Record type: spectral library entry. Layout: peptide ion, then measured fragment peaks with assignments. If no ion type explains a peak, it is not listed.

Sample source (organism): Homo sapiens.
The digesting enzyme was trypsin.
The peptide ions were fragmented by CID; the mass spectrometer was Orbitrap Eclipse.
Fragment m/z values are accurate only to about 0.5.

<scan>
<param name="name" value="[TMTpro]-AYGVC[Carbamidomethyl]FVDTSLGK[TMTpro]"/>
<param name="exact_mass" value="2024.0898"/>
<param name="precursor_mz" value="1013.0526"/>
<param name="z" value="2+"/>
<peaks>
  <ion mz="376.3" intensity="26" ion="b1"/>
  <ion mz="451.3" intensity="27" ion="y1"/>
  <ion mz="508.4" intensity="36" ion="y2"/>
  <ion mz="539.4" intensity="20" ion="b2"/>
  <ion mz="596.3" intensity="18" ion="b3"/>
  <ion mz="621.5" intensity="33" ion="y3"/>
  <ion mz="695.5" intensity="40" ion="b4"/>
  <ion mz="708.5" intensity="30" ion="y4"/>
  <ion mz="709.4" intensity="13" ion="y4 isotope"/>
  <ion mz="809.5" intensity="100" ion="y5"/>
  <ion mz="810.6" intensity="62" ion="y5 isotope"/>
  <ion mz="855.3" intensity="42" ion="b5"/>
  <ion mz="856.4" intensity="23" ion="b5 isotope"/>
  <ion mz="924.6" intensity="82" ion="y6"/>
  <ion mz="925.5" intensity="47" ion="y6 isotope"/>
  <ion mz="1101.6" intensity="35" ion="b7"/>
  <ion mz="1170.7" intensity="21" ion="y8"/>
  <ion mz="1216.7" intensity="54" ion="b8"/>
  <ion mz="1317.6" intensity="26" ion="b9"/>
  <ion mz="1486.9" intensity="24" ion="y11"/>
</peaks>
</scan>
Match confidence: secure, 99%

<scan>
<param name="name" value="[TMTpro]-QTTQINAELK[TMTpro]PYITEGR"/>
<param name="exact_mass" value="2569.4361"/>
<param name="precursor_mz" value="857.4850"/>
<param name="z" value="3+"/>
<peaks>
  <ion mz="433.3" intensity="14" ion="b1"/>
  <ion mz="462.3" intensity="9" ion="y4"/>
  <ion mz="534.4" intensity="7" ion="b2"/>
  <ion mz="575.4" intensity="9" ion="y5"/>
  <ion mz="617.4" intensity="4" ion="b3-H2O"/>
  <ion mz="634.5" intensity="12" ion="y8²⁺"/>
  <ion mz="690.9" intensity="28" ion="y9²⁺"/>
  <ion mz="738.5" intensity="4" ion="y6"/>
  <ion mz="745.5" intensity="4" ion="b4-H2O"/>
  <ion mz="755.4" intensity="10" ion="y10²⁺"/>
  <ion mz="763.5" intensity="28" ion="b4"/>
  <ion mz="791.1" intensity="14" ion="y11²⁺"/>
  <ion mz="817.5" intensity="4" ion="y7-H2O"/>
  <ion mz="818.5" intensity="6" ion="y7-NH3"/>
  <ion mz="835.5" intensity="100" ion="y7"/>
  <ion mz="836.4" intensity="20" ion="y7 isotope"/>
  <ion mz="848.1" intensity="5" ion="y12²⁺"/>
  <ion mz="868.6" intensity="14" ion="b10²⁺"/>
  <ion mz="876.6" intensity="13" ion="b5"/>
  <ion mz="877.5" intensity="3" ion="b5 isotope"/>
  <ion mz="904.6" intensity="6" ion="y13²⁺"/>
  <ion mz="968.7" intensity="6" ion="y14²⁺"/>
  <ion mz="973.6" intensity="4" ion="b6-NH3"/>
  <ion mz="990.6" intensity="18" ion="b6"/>
  <ion mz="991.6" intensity="3" ion="b6 isotope"/>
  <ion mz="998.6" intensity="6" ion="b12²⁺"/>
  <ion mz="1019.1" intensity="5" ion="y15²⁺"/>
  <ion mz="1061.6" intensity="9" ion="b7"/>
  <ion mz="1069.7" intensity="29" ion="y16²⁺"/>
  <ion mz="1105.7" intensity="3" ion="b14²⁺"/>
  <ion mz="1170.2" intensity="29" ion="b15²⁺"/>
  <ion mz="1190.6" intensity="18" ion="b8"/>
  <ion mz="1191.6" intensity="6" ion="b8 isotope"/>
  <ion mz="1198.8" intensity="16" ion="b16²⁺"/>
  <ion mz="1267.8" intensity="16" ion="y8"/>
  <ion mz="1268.7" intensity="4" ion="y8 isotope"/>
  <ion mz="1303.8" intensity="15" ion="b9"/>
  <ion mz="1304.8" intensity="7" ion="b9 isotope"/>
  <ion mz="1380.8" intensity="11" ion="y9"/>
  <ion mz="1509.9" intensity="5" ion="y10"/>
  <ion mz="1581.0" intensity="12" ion="y11"/>
  <ion mz="1581.9" intensity="5" ion="y11 isotope"/>
  <ion mz="1695.0" intensity="9" ion="y12"/>
  <ion mz="1736.1" intensity="3" ion="b10"/>
</peaks>
</scan>
Match confidence: secure, 99%

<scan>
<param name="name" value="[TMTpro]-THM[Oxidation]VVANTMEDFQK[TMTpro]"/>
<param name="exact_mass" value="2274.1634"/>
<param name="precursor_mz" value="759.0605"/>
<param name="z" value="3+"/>
<peaks>
  <ion mz="345.8" intensity="18" ion="b3²⁺"/>
  <ion mz="395.4" intensity="23" ion="b4²⁺"/>
  <ion mz="444.9" intensity="27" ion="b5²⁺"/>
  <ion mz="451.4" intensity="62" ion="y1"/>
  <ion mz="452.3" intensity="17" ion="y1 isotope"/>
  <ion mz="480.4" intensity="20" ion="b6²⁺"/>
  <ion mz="537.6" intensity="27" ion="b7²⁺"/>
  <ion mz="543.4" intensity="11" ion="b2"/>
  <ion mz="544.4" intensity="4" ion="b2 isotope"/>
  <ion mz="561.4" intensity="8" ion="y2-H2O"/>
  <ion mz="562.3" intensity="19" ion="y2-NH3"/>
  <ion mz="579.4" intensity="100" ion="y2"/>
  <ion mz="580.4" intensity="20" ion="y2 isotope"/>
  <ion mz="588.1" intensity="41" ion="b8²⁺"/>
  <ion mz="653.5" intensity="11" ion="b9²⁺"/>
  <ion mz="717.8" intensity="20" ion="b10²⁺"/>
  <ion mz="726.4" intensity="38" ion="y3"/>
  <ion mz="727.4" intensity="19" ion="y3 isotope"/>
  <ion mz="744.0" intensity="12" ion="y10²⁺"/>
  <ion mz="775.4" intensity="16" ion="b11²⁺"/>
  <ion mz="789.4" intensity="8" ion="b4"/>
  <ion mz="824.5" intensity="5" ion="y4-NH3"/>
  <ion mz="841.5" intensity="34" ion="y4"/>
  <ion mz="842.5" intensity="20" ion="y4 isotope"/>
  <ion mz="849.3" intensity="58" ion="b12²⁺"/>
  <ion mz="888.5" intensity="13" ion="b5"/>
  <ion mz="889.6" intensity="6" ion="b5 isotope"/>
  <ion mz="913.4" intensity="88" ion="b13²⁺"/>
  <ion mz="953.6" intensity="8" ion="y5-NH3"/>
  <ion mz="959.6" intensity="12" ion="b6"/>
  <ion mz="960.6" intensity="7" ion="b6 isotope"/>
  <ion mz="970.5" intensity="29" ion="y5"/>
  <ion mz="971.6" intensity="23" ion="y5 isotope"/>
  <ion mz="1101.6" intensity="13" ion="y6"/>
  <ion mz="1387.8" intensity="5" ion="y9"/>
</peaks>
</scan>
Match confidence: secure, 99%

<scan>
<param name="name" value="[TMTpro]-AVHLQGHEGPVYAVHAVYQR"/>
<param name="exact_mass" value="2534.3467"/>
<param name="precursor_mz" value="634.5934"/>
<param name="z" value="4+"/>
<peaks>
  <ion mz="306.8" intensity="12" ion="b3²⁺"/>
  <ion mz="376.3" intensity="3" ion="b1"/>
  <ion mz="387.3" intensity="44" ion="y6²⁺"/>
  <ion mz="427.4" intensity="14" ion="b5²⁺"/>
  <ion mz="436.8" intensity="10" ion="y7²⁺"/>
  <ion mz="466.3" intensity="14" ion="y3"/>
  <ion mz="475.3" intensity="12" ion="b2"/>
  <ion mz="477.4" intensity="24" ion="b11³⁺"/>
  <ion mz="524.5" intensity="9" ion="b7²⁺"/>
  <ion mz="531.7" intensity="41" ion="b12³⁺"/>
  <ion mz="555.3" intensity="51" ion="b13³⁺"/>
  <ion mz="565.3" intensity="47" ion="y4"/>
  <ion mz="566.4" intensity="7" ion="y4 isotope"/>
  <ion mz="589.0" intensity="33" ion="b8²⁺"/>
  <ion mz="612.4" intensity="12" ion="b3"/>
  <ion mz="617.4" intensity="13" ion="b9²⁺"/>
  <ion mz="665.8" intensity="4" ion="b10²⁺"/>
  <ion mz="680.5" intensity="19" ion="y12²⁺"/>
  <ion mz="715.6" intensity="29" ion="b11²⁺"/>
  <ion mz="725.5" intensity="10" ion="b4"/>
  <ion mz="745.2" intensity="13" ion="y13²⁺ or b18³⁺"/>
  <ion mz="773.4" intensity="61" ion="y6"/>
  <ion mz="774.4" intensity="22" ion="y6 isotope"/>
  <ion mz="796.9" intensity="24" ion="b12²⁺"/>
  <ion mz="813.7" intensity="14" ion="y14²⁺"/>
  <ion mz="832.7" intensity="84" ion="b13²⁺"/>
  <ion mz="842.1" intensity="17" ion="y15²⁺"/>
  <ion mz="853.6" intensity="9" ion="b5"/>
  <ion mz="872.7" intensity="14" ion="y7"/>
  <ion mz="873.6" intensity="6" ion="y7 isotope"/>
  <ion mz="882.2" intensity="100" ion="b14²⁺"/>
  <ion mz="906.2" intensity="14" ion="y16²⁺"/>
  <ion mz="910.6" intensity="5" ion="b6"/>
  <ion mz="943.6" intensity="9" ion="y8"/>
  <ion mz="1106.6" intensity="3" ion="y9"/>
</peaks>
</scan>
Match confidence: secure, 99%